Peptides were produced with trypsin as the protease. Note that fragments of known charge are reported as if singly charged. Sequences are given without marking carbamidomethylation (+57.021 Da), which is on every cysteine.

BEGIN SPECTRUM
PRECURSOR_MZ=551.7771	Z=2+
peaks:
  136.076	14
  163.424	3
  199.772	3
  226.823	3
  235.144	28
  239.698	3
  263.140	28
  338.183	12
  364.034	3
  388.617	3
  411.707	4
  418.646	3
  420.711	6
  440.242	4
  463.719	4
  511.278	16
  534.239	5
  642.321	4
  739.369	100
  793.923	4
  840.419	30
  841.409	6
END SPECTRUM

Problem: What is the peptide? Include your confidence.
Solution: YVTPMAGHAR, secure, 99%

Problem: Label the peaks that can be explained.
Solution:
440.242 y4
511.278 y5 +A
642.321 y6 +M
739.369 y7 +P
840.419 y8 +T
420.711 y8^2
263.140 b2 +YV
411.707 y8-18^2
235.144 a2
136.076 immonium Y

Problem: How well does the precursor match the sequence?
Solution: Taking 551.7768 as the calculated m/z, the error equals +0.6 ppm.